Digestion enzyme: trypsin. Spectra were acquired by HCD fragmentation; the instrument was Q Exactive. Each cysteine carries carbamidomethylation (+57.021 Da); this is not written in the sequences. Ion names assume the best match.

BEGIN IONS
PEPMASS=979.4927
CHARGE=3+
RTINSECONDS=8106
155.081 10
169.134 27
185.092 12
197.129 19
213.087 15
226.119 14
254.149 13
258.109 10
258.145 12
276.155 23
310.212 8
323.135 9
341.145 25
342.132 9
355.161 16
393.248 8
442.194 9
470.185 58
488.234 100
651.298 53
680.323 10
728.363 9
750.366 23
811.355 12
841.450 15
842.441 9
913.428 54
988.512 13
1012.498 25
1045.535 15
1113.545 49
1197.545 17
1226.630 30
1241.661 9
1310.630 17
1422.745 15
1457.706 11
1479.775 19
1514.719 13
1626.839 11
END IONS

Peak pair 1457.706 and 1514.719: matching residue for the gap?
Spacing 57.013 -> glycine (G), residue mass 57.021.

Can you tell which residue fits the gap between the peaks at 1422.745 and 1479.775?
A gap of 57.030 fits glycine (G), residue mass 57.021.

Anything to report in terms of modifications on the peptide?
The answer is no.

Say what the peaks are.
y(2) +EK (276.16), y(4) +PD (488.23), y(5) +Y (651.30), y(6) +V (750.37), y(7) +Y (913.43), y(8) +V (1012.50), y(9) +T (1113.55), y(10) +L (1226.63), y(12) +PV (1422.75), y(13) +G (1479.78), y(14) +F (1626.84), b(2) +DP (213.09), b(3) +Q (341.15), b(4) +E (470.19), b(6) +PI (680.32), b(10) (1197.55), b(11) +I (1310.63), b(12) +F (1457.71), b(13) +G (1514.72), y(2)-18 (258.15), b(3)-18 (323.14), a(2) (185.09), a(4) (442.19), int. GP (155.08), int. PV-28 (169.13), int. PV (197.13), int. PQ (226.12), int. GPV (254.15), int. QE (258.11), int. PVL (310.21), int. PDE (342.13), int. PQE (355.16), int. PIMKEE (728.36)

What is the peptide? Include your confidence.
DPQEPIMKEEIFGPVLTVYVYPDEK
Assignment confidence: confident

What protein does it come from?
Delta-1-pyrroline-5-carboxylate dehydrogenase, mitochondrial (Aldh4a1, P0C2X9), residues 437 to 461; it is shared, with other genes numbering 1.

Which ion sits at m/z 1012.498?
The annotation at m/z 1012.498 is y(8), which stands for the last 8 residues (VYVYPDEK), charge 1+.

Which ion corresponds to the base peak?
The signal at m/z 488.234 corresponds to y(4), namely the last 4 residues (PDEK), charge 1+.

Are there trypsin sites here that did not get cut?
1 (after K8).